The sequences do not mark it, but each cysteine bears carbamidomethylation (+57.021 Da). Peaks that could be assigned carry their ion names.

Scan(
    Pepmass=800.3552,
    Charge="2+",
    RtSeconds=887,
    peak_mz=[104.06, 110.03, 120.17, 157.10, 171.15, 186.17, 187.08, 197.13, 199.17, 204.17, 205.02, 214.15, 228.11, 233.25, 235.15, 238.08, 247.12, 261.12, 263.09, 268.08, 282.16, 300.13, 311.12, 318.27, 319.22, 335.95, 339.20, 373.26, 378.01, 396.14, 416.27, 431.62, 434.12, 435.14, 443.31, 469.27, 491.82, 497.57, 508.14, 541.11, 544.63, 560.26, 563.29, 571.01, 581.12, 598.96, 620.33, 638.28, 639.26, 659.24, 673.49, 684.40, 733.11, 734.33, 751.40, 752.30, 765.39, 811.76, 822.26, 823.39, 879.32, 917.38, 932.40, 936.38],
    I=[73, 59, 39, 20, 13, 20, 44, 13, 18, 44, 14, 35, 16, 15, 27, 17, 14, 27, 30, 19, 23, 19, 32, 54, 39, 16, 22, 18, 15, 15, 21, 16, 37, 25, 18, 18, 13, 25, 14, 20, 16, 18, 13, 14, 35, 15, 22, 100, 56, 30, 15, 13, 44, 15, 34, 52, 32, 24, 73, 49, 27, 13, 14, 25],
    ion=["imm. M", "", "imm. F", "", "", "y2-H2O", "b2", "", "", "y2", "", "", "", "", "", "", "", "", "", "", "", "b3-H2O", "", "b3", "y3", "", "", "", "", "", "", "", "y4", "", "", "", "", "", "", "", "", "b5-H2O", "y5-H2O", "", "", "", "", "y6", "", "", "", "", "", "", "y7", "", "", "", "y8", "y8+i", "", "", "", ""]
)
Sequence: ADMMESLALGFDDGK - 0.99
Modified residues: none; Molecular formula: C67H106N16O25S2; Precursor mass error: +0.1 ppm; Explained intensity: 37%; Cleavages seen: 8 of 14; Observed mass: 1598.696 Da

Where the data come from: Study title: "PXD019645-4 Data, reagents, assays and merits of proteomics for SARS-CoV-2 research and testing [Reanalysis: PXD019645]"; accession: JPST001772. Spectral libraries for DIA and PRM assays of viral proteins were also generated. Proteins were proteolysed with trypsin. Spectra from Orbitrap Fusion Lumos. MS2 resolution: low (0.5 m/z tolerance).